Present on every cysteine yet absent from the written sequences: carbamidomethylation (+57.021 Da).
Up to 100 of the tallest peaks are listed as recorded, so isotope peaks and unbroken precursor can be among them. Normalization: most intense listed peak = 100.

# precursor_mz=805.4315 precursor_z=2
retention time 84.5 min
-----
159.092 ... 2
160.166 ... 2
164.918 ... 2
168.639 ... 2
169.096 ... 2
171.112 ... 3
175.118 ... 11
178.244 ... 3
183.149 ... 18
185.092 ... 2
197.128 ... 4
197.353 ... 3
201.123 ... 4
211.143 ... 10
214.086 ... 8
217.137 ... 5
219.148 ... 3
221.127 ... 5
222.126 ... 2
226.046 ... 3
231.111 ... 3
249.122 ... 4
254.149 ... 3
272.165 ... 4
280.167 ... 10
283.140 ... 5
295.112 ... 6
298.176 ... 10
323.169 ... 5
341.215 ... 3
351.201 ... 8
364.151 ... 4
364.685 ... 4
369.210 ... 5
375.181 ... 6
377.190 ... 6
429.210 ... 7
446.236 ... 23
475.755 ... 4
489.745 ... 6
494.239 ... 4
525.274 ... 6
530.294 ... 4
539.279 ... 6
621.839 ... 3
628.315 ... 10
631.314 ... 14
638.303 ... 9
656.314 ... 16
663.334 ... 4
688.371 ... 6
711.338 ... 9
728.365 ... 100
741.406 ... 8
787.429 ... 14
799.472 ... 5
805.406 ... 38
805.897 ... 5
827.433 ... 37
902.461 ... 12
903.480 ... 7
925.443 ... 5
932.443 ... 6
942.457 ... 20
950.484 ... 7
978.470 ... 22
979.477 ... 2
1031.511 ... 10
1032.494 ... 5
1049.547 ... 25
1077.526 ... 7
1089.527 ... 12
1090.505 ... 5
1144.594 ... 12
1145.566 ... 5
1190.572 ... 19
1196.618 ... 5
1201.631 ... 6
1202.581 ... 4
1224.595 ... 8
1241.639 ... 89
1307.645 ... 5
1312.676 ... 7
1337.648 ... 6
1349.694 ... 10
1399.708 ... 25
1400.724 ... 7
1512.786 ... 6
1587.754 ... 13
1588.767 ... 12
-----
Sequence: PLSAPLEDVANSIQR
Reliability: 99%
Other possibilities: none close
PTMs: none
Calculated mass: 1608.8471 Da
Precursor error: +0.8 ppm
Source protein: Isocitrate dehydrogenase [NAD] subunit, mitochondrial (g.29266, A0A1B6FXP9)
Position in protein: 88-102
Measured neutral mass: 1608.848 Da
Order not shown by the fragments: A10-Q14
Interpreted peaks:
175.118 → y1
183.149 → a2
211.143 → b2
280.167 → b3-H2O
298.176 → b3
341.215 → a4
351.201 → b4-H2O
369.210 → b4
688.371 → y6
787.429 → y7
902.461 → y8
1031.511 → y9
1144.594 → y10
1224.595 → y11-NH3
1241.639 → y11
1312.676 → y12
1399.708 → y13
1512.786 → y14

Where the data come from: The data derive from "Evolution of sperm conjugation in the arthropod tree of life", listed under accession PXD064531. Peptides were generated by digestion with trypsin. Data were collected on Orbitrap Fusion Lumos.